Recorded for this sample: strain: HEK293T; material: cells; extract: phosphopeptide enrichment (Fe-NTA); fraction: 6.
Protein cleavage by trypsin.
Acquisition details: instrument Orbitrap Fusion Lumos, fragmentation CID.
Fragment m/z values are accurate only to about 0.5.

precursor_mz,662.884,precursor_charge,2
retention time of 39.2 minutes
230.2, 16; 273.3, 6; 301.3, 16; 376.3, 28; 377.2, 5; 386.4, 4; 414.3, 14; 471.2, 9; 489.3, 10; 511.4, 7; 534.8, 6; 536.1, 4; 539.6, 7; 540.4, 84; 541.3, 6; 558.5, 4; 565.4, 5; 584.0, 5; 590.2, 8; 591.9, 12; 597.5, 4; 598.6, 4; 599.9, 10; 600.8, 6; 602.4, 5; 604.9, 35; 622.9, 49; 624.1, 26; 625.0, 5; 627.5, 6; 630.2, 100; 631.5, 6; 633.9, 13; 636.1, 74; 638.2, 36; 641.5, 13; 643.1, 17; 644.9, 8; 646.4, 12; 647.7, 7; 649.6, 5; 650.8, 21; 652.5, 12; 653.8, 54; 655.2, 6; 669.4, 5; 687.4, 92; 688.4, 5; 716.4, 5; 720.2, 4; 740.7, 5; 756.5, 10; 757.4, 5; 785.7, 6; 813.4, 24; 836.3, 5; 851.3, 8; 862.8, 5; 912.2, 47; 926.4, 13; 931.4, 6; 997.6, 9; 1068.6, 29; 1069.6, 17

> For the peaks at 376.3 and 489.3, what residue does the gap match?
Observed 113.0, residue mass 113.1, matched to leucine or isoleucine (L/I).

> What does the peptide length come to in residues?
Its length is 8 residues.

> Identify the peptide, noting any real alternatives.
(+229.16)-ALGS(+79.97)PTLK(+229.16)
Est. probability: 99%

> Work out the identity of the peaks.
a1 (273.3), b1 (301.3), y1 (376.3), y1 13C (377.2), a2 (386.4), b2 (414.3), y2 (489.3), b4-H3PO4 (540.4), b4-H3PO4 13C (541.3), b4 (638.2), precursor-H2O²⁺ (653.8), y4-H2O (669.4), y4 (687.4), y4 13C (688.4), y5-H3PO4 (756.5), y5-H3PO4 13C (757.4), y6-H3PO4 (813.4), b7-H2O (931.4)

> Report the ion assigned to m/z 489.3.
The peak at m/z 489.3 belongs to y2, i.e. the last 2 residues (LK), charge 1+.

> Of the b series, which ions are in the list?
b1, b2 and b4.